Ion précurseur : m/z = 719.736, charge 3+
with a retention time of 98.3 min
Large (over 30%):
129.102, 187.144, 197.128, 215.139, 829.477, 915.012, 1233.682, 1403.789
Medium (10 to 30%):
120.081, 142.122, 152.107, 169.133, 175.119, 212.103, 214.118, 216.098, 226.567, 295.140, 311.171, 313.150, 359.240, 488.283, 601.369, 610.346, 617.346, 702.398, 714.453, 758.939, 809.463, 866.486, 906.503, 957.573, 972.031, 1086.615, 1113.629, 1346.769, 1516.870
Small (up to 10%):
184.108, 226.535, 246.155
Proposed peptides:
1) LTNPNTLGLFEKDILEIAR (confidence 0.99)
Modifications: none
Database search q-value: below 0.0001
Residues the ladder does not order: L1-T2
Ions assigned: [(175.119, "y1"), (246.155, "y2"), (359.240, "y3"), (488.283, "y4"), (601.369, "y5"), (714.453, "y6"), (829.477, "y7"), (957.573, "y8"), (1086.615, "y9"), (1233.682, "y10"), (617.346, "y10++"), (1346.769, "y11"), (1403.789, "y12"), (702.398, "y12++"), (1516.870, "y13"), (758.939, "y13++"), (809.463, "y14++"), (866.486, "y15++"), (915.012, "y16++"), (610.346, "y16+++"), (972.031, "y17++"), (215.139, "b2"), (197.128, "b2-H2O"), (311.171, "b3-H2O"), (906.503, "b9-H2O"), (187.144, "a2"), (184.108, "NP-CO internal"), (212.103, "NP internal"), (216.098, "TN internal"), (295.140, "TNP-H2O internal"), (313.150, "TNP internal"), (120.081, "imm F")]

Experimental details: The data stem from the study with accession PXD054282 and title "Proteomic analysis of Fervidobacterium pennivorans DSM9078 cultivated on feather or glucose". Organism of origin: Fervidobacterium pennivorans DSM 9078. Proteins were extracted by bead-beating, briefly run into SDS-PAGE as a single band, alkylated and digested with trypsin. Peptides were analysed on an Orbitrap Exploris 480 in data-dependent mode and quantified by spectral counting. Sample conditions: strain: DSM 9078; genome: CP003260. Enzymatic digestion was performed using trypsin. Measured on Orbitrap Exploris 480.